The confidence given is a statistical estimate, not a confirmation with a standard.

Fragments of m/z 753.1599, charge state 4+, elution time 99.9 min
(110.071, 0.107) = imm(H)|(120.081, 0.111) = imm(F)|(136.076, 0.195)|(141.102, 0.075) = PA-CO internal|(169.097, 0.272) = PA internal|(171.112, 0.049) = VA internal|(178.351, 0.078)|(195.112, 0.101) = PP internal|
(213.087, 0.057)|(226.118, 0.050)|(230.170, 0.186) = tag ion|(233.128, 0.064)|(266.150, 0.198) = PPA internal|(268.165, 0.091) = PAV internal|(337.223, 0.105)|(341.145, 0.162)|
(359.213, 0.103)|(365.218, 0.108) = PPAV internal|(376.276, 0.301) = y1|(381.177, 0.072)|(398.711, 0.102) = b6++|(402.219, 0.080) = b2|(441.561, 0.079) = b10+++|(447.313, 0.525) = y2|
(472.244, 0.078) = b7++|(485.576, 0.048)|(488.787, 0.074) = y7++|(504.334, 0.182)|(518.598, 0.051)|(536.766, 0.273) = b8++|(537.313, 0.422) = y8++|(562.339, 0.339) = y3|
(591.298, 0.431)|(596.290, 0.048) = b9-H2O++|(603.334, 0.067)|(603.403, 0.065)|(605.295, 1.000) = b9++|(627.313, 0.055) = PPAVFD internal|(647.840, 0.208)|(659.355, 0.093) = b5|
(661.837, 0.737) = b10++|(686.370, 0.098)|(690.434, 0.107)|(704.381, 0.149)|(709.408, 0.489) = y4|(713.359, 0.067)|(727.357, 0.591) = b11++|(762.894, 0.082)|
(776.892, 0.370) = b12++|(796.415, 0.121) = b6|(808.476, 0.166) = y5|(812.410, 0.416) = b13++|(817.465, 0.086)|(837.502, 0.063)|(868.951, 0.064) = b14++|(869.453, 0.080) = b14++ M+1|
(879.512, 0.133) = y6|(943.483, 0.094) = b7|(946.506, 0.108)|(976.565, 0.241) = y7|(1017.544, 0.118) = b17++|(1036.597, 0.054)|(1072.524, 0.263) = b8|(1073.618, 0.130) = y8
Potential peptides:
#1 [TMT6plex]-GDLSGHFEHLMVALVTPPAVFDAK[TMT6plex]: very high
Mods: a TMT 6/10/11-plex tag on the N-terminus and a TMT 6/10/11-plex tag on K24; Elemental formula: C133[13C]8H219N31[15N]2O37S; Theoretical neutral mass: 3008.6199 Da; Precursor error: -3.1 ppm; Explained intensity: 76%; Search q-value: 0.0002; Taxon: Homo sapiens; Neutral mass: 3008.610 Da; Order not fixed by the main ion series: G1-D2, L3-G5, V15-T16

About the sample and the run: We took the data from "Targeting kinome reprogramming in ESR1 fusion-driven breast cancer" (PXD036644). Organisms in this study: Homo sapiens and Mus musculus. Experimental condition: material: patient-derived xenograft tumor; clinical group: ER-positive breast cancer; fraction: 05. Protease: trypsin. Instrument and fragmentation method: LTQ Orbitrap, HCD.